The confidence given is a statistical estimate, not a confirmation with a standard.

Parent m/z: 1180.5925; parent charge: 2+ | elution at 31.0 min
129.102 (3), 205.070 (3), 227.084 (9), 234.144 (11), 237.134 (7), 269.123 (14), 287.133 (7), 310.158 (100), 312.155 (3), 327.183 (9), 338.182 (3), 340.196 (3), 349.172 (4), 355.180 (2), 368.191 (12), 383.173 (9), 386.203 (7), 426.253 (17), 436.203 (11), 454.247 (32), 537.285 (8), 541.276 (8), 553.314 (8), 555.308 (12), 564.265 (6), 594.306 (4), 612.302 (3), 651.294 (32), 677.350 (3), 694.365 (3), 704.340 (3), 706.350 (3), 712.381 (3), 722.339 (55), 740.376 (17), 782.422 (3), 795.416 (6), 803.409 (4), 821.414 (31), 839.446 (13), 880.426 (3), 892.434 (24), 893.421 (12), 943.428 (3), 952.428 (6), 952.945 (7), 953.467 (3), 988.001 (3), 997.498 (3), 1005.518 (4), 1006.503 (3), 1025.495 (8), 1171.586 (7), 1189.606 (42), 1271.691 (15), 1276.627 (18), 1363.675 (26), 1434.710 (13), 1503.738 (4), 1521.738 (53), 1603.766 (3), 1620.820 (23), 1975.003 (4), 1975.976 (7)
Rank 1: GGATVK(bio)VSASSPSLAVASQSDSK
How sure: 0.90
Modified residues: biotinylation on K6
Precursor error: +0.6 ppm
Explained intensity: 67%
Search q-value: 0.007
Source protein: Glucocorticoid receptor (NR3C1, P04150)
Position in protein: 35-57
Species: Homo sapiens
Fragment ions:
129.102 3 y1-H2O
205.070 3 unknown
227.084 9 unknown
234.144 11 y2
237.134 7 unknown
269.123 14 b4-H2O
287.133 7 b4
310.158 100 unknown
312.155 3 unknown
327.183 9 unknown
338.182 3 unknown
340.196 3 unknown
349.172 4 y3
355.180 2 unknown
368.191 12 b5-H2O
383.173 9 unknown
386.203 7 b5
426.253 17 int VK(bio)-CO
436.203 11 y4
454.247 32 int VK(bio)
537.285 8 unknown
541.276 8 int K(bio)VS
553.314 8 int VK(bio)V
555.308 12 unknown
564.265 6 y5
594.306 4 unknown
612.302 3 unknown
651.294 32 y6
677.350 3 unknown
694.365 3 unknown
704.340 3 unknown
706.350 3 unknown
712.381 3 a6
722.339 55 y7
740.376 17 b6
782.422 3 unknown
795.416 6 unknown
803.409 4 unknown
821.414 31 y8
839.446 13 b7
880.426 3 unknown
892.434 24 y9
893.421 12 unknown
943.428 3 unknown
952.428 6 unknown
952.945 7 unknown
953.467 3 unknown
988.001 3 y18++
997.498 3 b9
1005.518 4 y10
1006.503 3 b20++
1025.495 8 unknown
1171.586 7 b11
1189.606 42 y12
1271.691 15 unknown
1276.627 18 y13
1363.675 26 y14
1434.710 13 y15
1503.738 4 y16-H2O
1521.738 53 y16
1603.766 3 y17-NH3
1620.820 23 y17
1975.003 4 y18
1975.976 7 unknown

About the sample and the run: The sample comes from Homo sapiens. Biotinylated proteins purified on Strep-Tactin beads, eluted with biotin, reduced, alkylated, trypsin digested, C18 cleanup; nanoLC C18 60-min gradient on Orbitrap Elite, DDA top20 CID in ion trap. The sample: strain: Flp-In 293 T-REx; material: cells; genotype: BirA*-GR3KR SUMOylation-deficient glucocorticoid receptor (K277,293,703R), tetracycline-inducible; treatment: dexamethasone; time: 6 h; extract: Strep-Tactin biotin pull-down. Protein digestion was performed with trypsin. Fragmentation: HCD; instrument: LTQ Orbitrap Elite.